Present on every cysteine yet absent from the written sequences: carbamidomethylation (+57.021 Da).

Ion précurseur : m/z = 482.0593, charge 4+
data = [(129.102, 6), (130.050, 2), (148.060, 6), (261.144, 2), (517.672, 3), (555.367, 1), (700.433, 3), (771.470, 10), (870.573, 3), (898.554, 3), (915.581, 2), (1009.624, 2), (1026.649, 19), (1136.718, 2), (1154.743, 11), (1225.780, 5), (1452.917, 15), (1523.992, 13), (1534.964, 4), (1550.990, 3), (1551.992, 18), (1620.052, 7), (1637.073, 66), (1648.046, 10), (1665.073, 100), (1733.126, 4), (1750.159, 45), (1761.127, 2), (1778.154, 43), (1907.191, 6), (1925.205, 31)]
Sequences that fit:
#1 GRVRTKTVKKAARVIIE 0.99
Modifications: none
Formula: C84H157N29O22
Calculated monoisotopic mass: 1924.2058 Da
Error: +1.2 ppm
Intensity explained: 92%
Bonds covered: 8 of 16
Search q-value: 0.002
Protein match: Small ribosomal subunit protein eS17 (RPS17, P08708)
Position in protein: 2-18
Peak identities:
130.050  y1-18
148.060  y1
261.144  y2
700.433  y6
771.470  y7
898.554  b8
1009.624  b9-17
1026.649  b9
1154.743  b10
1225.780  b11
1452.917  b13
1523.992  a14
1534.964  b14-17
1551.992  b14
1637.073  a15
1648.046  b15-17
1665.073  b15
1750.159  a16
1761.127  b16-17
1778.154  b16
1925.205  precursor

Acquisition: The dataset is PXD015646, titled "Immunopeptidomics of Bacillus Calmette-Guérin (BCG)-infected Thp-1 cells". Recorded for this sample: organism: Homo sapiens infected with Mycobacterium bovis BCG; strain: THP-1; material: macrophage-like cells (PMA-differentiated); treatment: infection with BCG-GFP; extract: HLA class I-bound peptides (W6/32 immunoprecipitation); fraction: pooled even HPLC fractions. The experiment did not involve protease digestion of the sample. Instrument of acquisition: Orbitrap Fusion Lumos.